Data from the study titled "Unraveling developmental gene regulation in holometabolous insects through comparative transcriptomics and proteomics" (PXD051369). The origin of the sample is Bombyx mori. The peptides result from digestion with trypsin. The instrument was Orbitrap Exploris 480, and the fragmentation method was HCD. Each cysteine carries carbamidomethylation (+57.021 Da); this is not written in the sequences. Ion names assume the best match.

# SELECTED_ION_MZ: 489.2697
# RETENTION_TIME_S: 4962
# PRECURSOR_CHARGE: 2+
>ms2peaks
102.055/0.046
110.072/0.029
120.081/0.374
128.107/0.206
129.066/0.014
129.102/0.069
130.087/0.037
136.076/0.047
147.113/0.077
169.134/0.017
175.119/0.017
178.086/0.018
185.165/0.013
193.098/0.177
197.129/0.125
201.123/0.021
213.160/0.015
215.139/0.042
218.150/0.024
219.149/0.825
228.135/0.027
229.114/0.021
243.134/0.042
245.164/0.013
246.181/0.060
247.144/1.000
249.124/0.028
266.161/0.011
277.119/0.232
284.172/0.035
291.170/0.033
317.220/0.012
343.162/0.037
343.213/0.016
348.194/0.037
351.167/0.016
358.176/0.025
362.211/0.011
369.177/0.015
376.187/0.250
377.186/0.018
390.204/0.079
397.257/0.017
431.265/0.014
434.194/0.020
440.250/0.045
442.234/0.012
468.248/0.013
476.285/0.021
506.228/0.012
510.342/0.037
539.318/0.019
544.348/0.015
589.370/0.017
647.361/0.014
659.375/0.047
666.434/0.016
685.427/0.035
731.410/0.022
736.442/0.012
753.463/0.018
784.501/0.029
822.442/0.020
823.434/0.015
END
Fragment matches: y(1) +K 147.11 | y(2) +A 218.15 | y(3) +V 317.22 | y(4) +N 431.27 | y(5) +I 544.35 | y(6) +D 659.38 | y(7) +Y 822.44 | b(3) +[+42.0106]-LYD 434.19 | y(1)-18 129.10 | y(1)-17 130.09 | y(2)-17 201.12 | a(1) 128.11 | a(2) 291.17 | imm(Y) 136.08
Matches:
1. [+42.0106]-LYDINVAK, probability 0.40
Observed mass: 976.525 Da